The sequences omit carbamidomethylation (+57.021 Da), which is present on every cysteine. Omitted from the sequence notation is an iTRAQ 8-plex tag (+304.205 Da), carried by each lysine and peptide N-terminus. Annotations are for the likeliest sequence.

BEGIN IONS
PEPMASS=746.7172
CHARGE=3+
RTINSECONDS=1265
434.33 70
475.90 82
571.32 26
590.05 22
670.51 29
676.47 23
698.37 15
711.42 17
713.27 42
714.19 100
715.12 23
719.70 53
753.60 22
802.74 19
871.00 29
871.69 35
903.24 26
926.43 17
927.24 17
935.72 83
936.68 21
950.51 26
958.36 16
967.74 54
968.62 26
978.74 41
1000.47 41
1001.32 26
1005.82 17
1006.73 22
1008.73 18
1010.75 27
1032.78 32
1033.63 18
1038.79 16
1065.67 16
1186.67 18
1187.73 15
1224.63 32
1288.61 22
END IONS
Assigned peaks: 434.33 b1; 475.90 y5 2+; 571.32 b2; 590.05 y7 2+; 670.51 b3; 711.42 y9 2+; 903.24 y12 2+; 950.51 y5; 1032.78 b12 2+; 1065.67 y6; 1288.61 b8
Match: EHVM(+15.99)NEIDNNKDR
Probability: 99%
Precursor error: -1.0 ppm
Backbone bonds with an ion: 8 of 12
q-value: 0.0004
Source protein: Nucleobindin-2 (Nucb2, Q9JI85)
Residues: 299-311
Order not shown by the fragments: N5-E6, N9-D12

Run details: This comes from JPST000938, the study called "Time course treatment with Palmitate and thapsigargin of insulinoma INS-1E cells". The analysed material came from Rattus rattus. Conditions of this sample: material: INS-1E insulinoma cells; strain: INS-1E. Proteolytic enzyme: trypsin. Peptides were fragmented with CID and the spectra were recorded on LTQ Orbitrap Velos. MS2 resolution: low (0.5 m/z tolerance).